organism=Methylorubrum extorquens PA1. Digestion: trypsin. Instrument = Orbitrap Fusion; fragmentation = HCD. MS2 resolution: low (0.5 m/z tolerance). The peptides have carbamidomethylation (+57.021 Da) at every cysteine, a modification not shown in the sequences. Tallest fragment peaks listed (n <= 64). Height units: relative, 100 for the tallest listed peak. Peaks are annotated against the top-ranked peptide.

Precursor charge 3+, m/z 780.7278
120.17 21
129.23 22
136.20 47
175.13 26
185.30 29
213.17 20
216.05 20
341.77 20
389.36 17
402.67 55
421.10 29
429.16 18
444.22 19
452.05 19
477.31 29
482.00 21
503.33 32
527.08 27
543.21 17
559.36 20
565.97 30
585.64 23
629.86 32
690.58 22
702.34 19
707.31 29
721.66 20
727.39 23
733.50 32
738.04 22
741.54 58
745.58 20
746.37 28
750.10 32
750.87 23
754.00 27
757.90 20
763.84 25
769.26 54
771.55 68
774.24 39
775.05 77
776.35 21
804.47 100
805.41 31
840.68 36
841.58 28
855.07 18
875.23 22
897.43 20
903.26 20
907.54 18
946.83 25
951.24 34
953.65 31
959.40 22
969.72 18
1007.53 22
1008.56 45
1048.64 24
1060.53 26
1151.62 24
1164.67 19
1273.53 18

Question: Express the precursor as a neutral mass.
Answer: 2339.162 Da [(m/z − 1.00728) × 3].

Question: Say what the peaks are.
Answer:
y1 175.13
y5 707.31
y6 804.47
y8 1008.56
y10²⁺ 629.86
b7 741.54
b8 840.68
b8²⁺ 421.10
b9 953.65
b9²⁺ 477.31
b11²⁺ 585.64
b14²⁺ 769.26
b16²⁺ 875.23
prec-H2O³⁺ 775.05
imm(F) 120.17
imm(Y) 136.20
y6 isotope 805.41

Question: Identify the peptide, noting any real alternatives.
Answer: TLRDAAIVLESYGFPDECKR
Estimated confidence: 99%

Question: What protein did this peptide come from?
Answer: Photosystem reaction center subunit H (BK022_23265, A0A1S1P1D8), residues 53 to 72.

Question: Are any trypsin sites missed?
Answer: The peptide has 2, after R3 and K19.

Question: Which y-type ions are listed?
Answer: y1, y5, y6, y8 and y10.

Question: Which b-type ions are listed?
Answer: b7, b8, b9, b11, b14 and b16.